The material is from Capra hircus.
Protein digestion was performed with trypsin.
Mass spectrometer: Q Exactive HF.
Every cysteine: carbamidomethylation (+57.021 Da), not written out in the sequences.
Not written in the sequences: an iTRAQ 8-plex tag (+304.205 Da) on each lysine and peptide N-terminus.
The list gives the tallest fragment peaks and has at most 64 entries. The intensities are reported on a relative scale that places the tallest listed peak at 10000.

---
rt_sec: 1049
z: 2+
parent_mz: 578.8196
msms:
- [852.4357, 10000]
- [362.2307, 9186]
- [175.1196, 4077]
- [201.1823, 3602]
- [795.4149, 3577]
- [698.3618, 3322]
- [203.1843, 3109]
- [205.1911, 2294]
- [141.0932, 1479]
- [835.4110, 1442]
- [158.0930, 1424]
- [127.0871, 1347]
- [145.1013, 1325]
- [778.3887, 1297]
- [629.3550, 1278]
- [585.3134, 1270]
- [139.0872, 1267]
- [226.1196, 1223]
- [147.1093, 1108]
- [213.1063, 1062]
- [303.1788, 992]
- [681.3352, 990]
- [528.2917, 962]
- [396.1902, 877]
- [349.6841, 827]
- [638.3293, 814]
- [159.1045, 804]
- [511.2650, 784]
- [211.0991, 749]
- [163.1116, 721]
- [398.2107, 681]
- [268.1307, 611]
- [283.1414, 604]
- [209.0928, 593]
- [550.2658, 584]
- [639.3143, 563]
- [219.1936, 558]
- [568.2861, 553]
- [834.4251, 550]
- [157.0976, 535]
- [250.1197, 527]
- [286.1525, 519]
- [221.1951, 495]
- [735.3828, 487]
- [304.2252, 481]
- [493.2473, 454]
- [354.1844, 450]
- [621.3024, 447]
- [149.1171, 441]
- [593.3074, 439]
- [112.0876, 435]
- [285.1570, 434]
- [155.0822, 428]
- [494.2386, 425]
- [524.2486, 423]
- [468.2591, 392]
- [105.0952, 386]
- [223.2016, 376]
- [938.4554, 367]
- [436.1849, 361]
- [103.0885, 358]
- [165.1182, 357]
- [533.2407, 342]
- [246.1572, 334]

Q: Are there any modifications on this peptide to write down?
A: Yes, report oxidation on P3.

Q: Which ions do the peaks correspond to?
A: 175.1196 -> y1 +R; 246.1572 -> y2 +A; 303.1788 -> y3 +G; 528.2917 -> y5 +PQ; 585.3134 -> y6 +G; 698.3618 -> y7 +P[Oxidation]; 349.6841 -> y7^2; 795.4149 -> y8 +P; 398.2107 -> y8^2; 629.3550 -> b4; 158.0930 -> y1-NH3; 286.1525 -> y3-NH3; 511.2650 -> y5-NH3; 568.2861 -> y6-NH3; 681.3352 -> y7-NH3; 778.3887 -> y8-NH3; 127.0871 -> int. GP-CO; 155.0822 -> int. GP; 226.1196 -> int. PQ; 268.1307 -> int. PP[Oxidation]G; 283.1414 -> int. GPQ; 396.1902 -> int. P[Oxidation]GPQ; 524.2486 -> int. P[Oxidation]GPQGA; 550.2658 -> int. PP[Oxidation]GPQG; 112.0876 -> imm. R-NH3

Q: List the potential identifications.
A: GPP[Oxidation]GPQGAR
How sure: 90%